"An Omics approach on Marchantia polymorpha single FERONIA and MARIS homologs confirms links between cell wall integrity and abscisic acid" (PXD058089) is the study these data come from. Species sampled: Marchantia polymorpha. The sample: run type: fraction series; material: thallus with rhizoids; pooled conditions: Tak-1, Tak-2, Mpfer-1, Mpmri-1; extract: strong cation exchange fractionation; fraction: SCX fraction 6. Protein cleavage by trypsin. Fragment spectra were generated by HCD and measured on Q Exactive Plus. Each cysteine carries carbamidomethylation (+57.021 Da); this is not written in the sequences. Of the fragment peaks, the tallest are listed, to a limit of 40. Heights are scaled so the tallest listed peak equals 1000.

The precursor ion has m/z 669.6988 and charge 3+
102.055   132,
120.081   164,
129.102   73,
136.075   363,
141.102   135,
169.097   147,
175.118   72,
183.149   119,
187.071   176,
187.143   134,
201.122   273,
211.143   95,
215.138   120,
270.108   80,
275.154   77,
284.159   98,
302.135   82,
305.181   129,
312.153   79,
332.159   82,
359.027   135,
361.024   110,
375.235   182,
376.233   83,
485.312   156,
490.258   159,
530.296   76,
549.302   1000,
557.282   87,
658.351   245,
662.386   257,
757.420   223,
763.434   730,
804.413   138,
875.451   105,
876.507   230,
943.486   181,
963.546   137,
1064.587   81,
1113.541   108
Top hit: APITFQVGETSLTLPFSAK (99%)
Modifications: none
Elemental formula: C93H147N21O28
Share of listed intensity explained: 73%
Bond coverage: 11 of 18
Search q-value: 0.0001
Protein: Uncharacterized protein (AXG93_2024s1060, A0A176VJA8)
Location: 67-85
Taxon: Marchantia polymorpha
Observed mass: 2006.075 Da
Residues whose order the peaks leave open: A1-P2, I3-F5, G8-E9, P15-F16, S17-K19
Marked peaks: 549.30 y5, 763.43 y7, 201.12 y2-NH3, 662.39 y6, 658.35 b6, 876.51 y8, 757.42 b7, 943.49 b9, 187.07 GE internal, 120.08 imm(F), 169.10 b2, 804.41 y15-NH3^2, 963.55 y9, 141.10 a2, 187.14 IT-CO internal, 102.06 imm(E), 305.18 y3, 215.14 IT internal, 183.15 PI-CO internal, 211.14 PI internal, 332.16 PFS internal, 1064.59 y10, 275.15 y5^2, 530.30 b5, 129.10 y1-H2O